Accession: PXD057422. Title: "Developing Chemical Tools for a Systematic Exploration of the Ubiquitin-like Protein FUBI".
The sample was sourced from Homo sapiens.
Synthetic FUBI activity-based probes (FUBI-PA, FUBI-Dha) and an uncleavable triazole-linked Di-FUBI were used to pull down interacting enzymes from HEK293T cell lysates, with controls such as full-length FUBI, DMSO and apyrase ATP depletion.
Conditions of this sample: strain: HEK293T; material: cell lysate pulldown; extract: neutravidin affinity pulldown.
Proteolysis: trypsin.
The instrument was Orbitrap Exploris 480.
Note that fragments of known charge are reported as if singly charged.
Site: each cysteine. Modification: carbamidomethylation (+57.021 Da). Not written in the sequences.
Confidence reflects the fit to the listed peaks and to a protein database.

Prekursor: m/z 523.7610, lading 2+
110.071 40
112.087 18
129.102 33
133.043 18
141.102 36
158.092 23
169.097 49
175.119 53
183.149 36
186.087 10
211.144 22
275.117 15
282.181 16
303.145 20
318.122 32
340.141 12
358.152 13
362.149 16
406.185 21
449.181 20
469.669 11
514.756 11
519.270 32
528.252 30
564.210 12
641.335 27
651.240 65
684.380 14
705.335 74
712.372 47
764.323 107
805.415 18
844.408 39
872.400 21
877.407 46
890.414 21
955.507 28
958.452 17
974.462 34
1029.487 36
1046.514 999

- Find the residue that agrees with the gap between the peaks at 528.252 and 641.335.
  Difference 113.083, in line with leucine or isoleucine (L/I) (residue mass 113.084).

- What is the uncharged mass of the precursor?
  Applying (m/z − 1.00728) × 2 yields 1045.507 Da.

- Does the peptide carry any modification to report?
  No.

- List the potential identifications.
  ANRGEIACR (confidence 99%)

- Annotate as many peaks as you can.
  112.087 imm. R-17 | 133.043 imm. C(cam) | 158.092 a2 | 175.119 y1 | 186.087 b2 | 318.122 y2-17 | 406.185 y3 | 514.756 prec-18^2 | 519.270 y4 | 528.252 b5 | 641.335 b6 | 684.380 a7 | 705.335 y6 | 712.372 b7 | 844.408 y7-17 | 872.400 b8 | 958.452 y8-17 | 1046.514 prec